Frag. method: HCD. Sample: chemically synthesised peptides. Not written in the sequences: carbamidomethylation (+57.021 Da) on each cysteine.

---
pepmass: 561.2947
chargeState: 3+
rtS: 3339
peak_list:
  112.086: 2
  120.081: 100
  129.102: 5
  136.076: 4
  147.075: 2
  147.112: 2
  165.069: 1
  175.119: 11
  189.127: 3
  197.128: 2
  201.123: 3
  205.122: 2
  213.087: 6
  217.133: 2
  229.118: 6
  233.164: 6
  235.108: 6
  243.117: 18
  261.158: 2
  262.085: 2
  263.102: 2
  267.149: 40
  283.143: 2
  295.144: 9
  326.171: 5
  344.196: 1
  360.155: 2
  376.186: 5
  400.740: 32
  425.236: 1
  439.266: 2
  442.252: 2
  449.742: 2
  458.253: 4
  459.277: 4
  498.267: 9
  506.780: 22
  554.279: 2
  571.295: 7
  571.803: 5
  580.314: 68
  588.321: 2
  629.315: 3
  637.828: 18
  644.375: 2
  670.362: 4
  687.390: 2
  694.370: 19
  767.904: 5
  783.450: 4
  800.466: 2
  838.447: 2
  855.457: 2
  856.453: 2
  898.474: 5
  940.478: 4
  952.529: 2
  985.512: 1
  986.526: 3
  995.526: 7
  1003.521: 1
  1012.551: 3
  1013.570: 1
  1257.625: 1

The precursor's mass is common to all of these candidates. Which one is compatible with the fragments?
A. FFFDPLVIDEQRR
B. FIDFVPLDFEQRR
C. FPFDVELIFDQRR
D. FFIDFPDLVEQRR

The answer is D. Matched b and y ions: 7 for A, 7 for B, 4 for C and 15 for D.

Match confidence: 99%
Peak annotations:
112.086: imm R-NH3
120.081: imm F
175.119: y1
201.123: int(ID-CO)
213.087: int(PD)
229.118: int(ID)
233.164: int(FI-CO)
235.108: int(DF-CO)
261.158: int(FI)
263.102: int(DF)
267.149: a2
295.144: b2
326.171: int(PDL)
344.196: y5++
360.155: int(DFP)
376.186: int(FID)
400.740: y6++
425.236: int(PDLV)
442.252: y3-NH3
449.742: y7-NH3++
458.253: y7++
459.277: y3
498.267: y8-NH3++
506.780: y8++
554.279: int(PDLVE)
571.295: y4-NH3
571.803: y9-NH3++
580.314: y9++
588.321: y4
629.315: y10-NH3++
637.828: y10++
670.362: y5-NH3
687.390: y5
694.370: y11++
767.904: y12++
783.450: y6-NH3
800.466: y6
898.474: y7-NH3
995.526: y8-NH3
1012.551: y8
1257.625: y10-NH3